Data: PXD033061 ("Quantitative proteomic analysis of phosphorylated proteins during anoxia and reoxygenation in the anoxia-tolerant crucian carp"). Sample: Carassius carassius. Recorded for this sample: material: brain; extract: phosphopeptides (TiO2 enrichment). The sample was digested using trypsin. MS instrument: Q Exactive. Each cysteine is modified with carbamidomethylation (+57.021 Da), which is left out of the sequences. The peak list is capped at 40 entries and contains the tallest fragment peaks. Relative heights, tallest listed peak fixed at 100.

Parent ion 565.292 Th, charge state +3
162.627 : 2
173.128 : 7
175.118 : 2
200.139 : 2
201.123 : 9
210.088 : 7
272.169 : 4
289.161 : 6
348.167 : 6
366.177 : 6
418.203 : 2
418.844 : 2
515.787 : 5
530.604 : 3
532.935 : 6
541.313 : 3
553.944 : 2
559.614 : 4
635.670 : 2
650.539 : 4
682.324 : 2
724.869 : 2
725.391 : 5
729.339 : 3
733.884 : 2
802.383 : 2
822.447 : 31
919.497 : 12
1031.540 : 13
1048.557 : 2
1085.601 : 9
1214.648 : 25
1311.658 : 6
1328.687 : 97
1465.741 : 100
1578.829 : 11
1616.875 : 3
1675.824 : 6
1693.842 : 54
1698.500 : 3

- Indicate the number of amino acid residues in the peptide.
  Number of residues: 14.

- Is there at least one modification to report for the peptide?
  No, none to report.

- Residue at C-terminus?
  Residue: arginine (R).

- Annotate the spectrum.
  - y1 +R, 175.118
- y2 +N, 289.161
- y3 +E, 418.203
- y9, 1085.601
- y10 +E, 1214.648
- y11 +N, 1328.687
- y12 +H, 1465.741
- y13 +L, 1578.829
- b3 +DLH, 366.177
- y11-NH3, 1311.658
- y12-NH3²⁺, 724.869
- b3-H2O, 348.167
- a2, 201.123
- parent-NH3³⁺, 559.614

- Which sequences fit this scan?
  DLHNELILGRDENR
Confidence: 0.99

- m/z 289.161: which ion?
  At m/z 289.161: y2, corresponding to the last 2 residues (NR), charge 1+.

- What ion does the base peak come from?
  The m/z 1465.741 peak is y12, meaning the last 12 residues (HNELILGRDENR), charge 1+.